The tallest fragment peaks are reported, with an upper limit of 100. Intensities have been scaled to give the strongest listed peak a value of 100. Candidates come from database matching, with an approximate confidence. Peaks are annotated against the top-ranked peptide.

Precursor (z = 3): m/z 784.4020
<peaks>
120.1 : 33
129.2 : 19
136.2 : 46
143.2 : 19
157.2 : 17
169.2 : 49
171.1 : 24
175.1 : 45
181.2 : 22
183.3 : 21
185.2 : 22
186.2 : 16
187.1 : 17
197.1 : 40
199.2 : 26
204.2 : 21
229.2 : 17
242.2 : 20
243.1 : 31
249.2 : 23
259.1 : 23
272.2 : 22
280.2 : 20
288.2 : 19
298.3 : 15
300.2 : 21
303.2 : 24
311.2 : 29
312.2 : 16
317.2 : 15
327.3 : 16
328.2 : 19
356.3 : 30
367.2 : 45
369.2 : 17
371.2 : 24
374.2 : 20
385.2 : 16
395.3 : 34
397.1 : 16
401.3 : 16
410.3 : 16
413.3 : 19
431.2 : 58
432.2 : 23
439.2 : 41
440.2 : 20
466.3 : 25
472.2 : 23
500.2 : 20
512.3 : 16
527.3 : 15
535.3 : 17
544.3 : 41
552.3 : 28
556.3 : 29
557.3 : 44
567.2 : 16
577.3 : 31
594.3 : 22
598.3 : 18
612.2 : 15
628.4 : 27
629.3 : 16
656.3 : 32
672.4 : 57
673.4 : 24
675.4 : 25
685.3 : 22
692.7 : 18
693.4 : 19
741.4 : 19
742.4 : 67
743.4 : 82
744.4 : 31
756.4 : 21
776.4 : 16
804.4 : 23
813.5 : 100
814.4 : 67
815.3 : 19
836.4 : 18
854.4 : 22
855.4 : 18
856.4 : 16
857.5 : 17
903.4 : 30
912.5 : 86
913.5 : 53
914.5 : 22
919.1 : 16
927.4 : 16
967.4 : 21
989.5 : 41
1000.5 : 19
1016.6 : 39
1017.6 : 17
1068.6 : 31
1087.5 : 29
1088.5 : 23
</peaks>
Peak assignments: 120.1 [imm F]; 136.2 [imm Y]; 157.2 [y1-H2O]; 175.1 [y1]; 249.2 [a2]; 259.1 [b2-H2O]; 303.2 [y2]; 413.3 [y3-H2O]; 431.2 [y3]; 432.2 [y3 13C]; 544.3 [y4]; 594.3 [y11²⁺ or b5-H2O]; 612.2 [b5]; 672.4 [y5]; 673.4 [y5 13C]; 693.4 [y13²⁺]; 743.4 [y6]; 744.4 [y6 13C]; 854.4 [b7]; 967.4 [b8]; 1000.5 [y9]; 1087.5 [y10]; 1088.5 [y10 13C]
Shortlist:
- EFDGYEIIPTVSSGLAQIQQR - almost certain, 99%
Error: +1.6 ppm
Matched intensity: 26%
Cleavages seen: 11 of 20
Neutral mass: 2350.184 Da
Stretches of unproven order: E1-Y5, E6-I7, P9-V11, S13-L15

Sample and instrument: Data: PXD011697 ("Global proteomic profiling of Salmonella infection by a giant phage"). The sample was obtained from Salmonella phage SPN3US. Experimental condition: material: cells; medium: M9CA medium with glucose. Digestion: trypsin. Recorded on Orbitrap Fusion Lumos. Low-resolution MS/MS; allow 0.5 m/z on fragment masses.